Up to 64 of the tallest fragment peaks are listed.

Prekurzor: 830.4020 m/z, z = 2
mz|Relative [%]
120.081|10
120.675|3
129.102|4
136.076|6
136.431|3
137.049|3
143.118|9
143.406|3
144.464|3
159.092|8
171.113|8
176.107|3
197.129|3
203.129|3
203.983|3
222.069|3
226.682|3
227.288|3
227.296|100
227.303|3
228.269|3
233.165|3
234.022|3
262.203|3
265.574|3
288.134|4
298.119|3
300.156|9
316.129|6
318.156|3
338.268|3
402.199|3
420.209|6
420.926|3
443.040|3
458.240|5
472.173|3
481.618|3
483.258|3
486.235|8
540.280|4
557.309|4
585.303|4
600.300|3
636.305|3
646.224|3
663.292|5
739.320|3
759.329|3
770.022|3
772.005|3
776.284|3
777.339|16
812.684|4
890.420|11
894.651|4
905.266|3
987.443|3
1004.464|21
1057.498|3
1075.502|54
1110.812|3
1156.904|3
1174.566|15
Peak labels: 1004.464 y9 | 1075.502 y10 | 1174.566 y11 | 171.113 b2 | 300.156 b3 | 486.235 b4 | 585.303 b5 | 129.102 y1-H2O | 987.443 y9-NH3 | 1057.498 y10-H2O | 143.118 a2 | 458.240 a4 | 557.309 a5 | 136.076 immonium Y | 159.092 immonium W
Candidates, best first:
#1 GLEWVAVISYDGSNK and a sodium ion in place of a proton (+21.982 Da), position not fixed by the fragments | low, 40%
Precursor neutral mass: 1658.789 Da

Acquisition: The sample under study is from Homo sapiens. Proteins were cut into peptides with trypsin. Instrument: Orbitrap Exploris 480 (fragmentation by HCD).